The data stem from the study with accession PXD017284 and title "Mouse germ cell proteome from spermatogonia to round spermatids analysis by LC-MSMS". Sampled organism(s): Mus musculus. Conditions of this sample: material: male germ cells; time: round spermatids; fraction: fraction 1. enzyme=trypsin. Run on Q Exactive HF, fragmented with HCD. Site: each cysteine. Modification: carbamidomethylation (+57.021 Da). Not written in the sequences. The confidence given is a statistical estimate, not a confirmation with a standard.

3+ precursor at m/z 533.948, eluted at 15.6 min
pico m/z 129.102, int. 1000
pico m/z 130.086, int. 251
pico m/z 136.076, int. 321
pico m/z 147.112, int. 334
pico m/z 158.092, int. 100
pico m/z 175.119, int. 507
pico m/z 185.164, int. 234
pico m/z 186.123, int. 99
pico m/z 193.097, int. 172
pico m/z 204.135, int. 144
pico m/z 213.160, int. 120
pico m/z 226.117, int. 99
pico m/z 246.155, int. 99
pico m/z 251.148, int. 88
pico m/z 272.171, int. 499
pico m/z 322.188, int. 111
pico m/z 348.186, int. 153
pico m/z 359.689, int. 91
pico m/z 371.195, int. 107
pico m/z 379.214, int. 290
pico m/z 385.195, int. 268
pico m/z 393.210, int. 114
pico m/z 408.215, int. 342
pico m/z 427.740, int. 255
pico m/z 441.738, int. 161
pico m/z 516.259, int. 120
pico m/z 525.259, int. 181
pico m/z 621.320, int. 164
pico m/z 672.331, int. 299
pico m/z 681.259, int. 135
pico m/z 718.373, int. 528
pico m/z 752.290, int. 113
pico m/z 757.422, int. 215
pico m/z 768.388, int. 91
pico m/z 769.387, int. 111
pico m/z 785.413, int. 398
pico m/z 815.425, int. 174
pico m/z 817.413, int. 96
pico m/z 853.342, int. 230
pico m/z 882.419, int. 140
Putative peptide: KEREELPPSSVSNK [90%]
PTMs: none | Theoretical neutral mass: 1598.8264 Da | Explained intensity: 49% | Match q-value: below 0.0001 | Species: Mus musculus | Order not shown by the fragments: K1-E5, S9-V11, S12-N13
Matched peaks: 129.102 [y1-H2O], 130.086 [y1-NH3], 147.112 [y1], 348.186 [y3], 359.689 [y7(2+)], 371.195 [internal PSSV], 393.210 [b6(2+)], 408.215 [y8(2+)], 441.738 [b7(2+)], 621.320 [y6], 672.331 [b5], 718.373 [y7], 757.422 [a6], 768.388 [b6-NH3], 785.413 [b6], 815.425 [y8]